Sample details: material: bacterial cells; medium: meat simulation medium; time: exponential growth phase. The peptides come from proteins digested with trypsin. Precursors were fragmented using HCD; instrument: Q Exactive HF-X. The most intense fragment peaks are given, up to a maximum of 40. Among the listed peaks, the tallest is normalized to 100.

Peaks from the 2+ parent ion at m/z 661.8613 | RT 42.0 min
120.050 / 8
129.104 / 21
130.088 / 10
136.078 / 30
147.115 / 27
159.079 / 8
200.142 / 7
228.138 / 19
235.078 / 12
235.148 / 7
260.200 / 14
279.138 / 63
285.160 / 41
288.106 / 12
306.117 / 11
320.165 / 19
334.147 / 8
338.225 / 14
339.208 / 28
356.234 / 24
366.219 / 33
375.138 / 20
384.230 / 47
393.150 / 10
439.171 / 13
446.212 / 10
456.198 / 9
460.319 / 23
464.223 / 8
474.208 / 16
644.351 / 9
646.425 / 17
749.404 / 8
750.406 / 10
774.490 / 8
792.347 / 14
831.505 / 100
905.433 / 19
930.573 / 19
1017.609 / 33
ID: GTM(ox)SVGQSVSLIK - confident
PTMs: oxidation on M3
Calculated monoisotopic mass: 1321.6912 Da
Precursor error: +12.8 ppm
Share of listed intensity explained: 49%
Bonds covered: 9 of 12
Protein's organism: Brochothrix thermosphacta
Measured neutral mass: 1321.708 Da
Order not fixed by the main ion series: G1-T2, S8-V9, S10-L11
Peak assignments: 147.115 (y1); 260.200 (y2); 460.319 (y4); 646.425 (y6); 774.490 (y7); 831.505 (y8); 930.573 (y9); 1017.609 (y10); 159.079 (b2); 306.117 (b3); 393.150 (b4); 129.104 (y1-H2O); 130.088 (y1-NH3); 288.106 (b3-H2O); 375.138 (b4-H2O); 474.208 (b5-H2O); 285.160 (internal-VGQ); 334.147 (internal-M(ox)SV)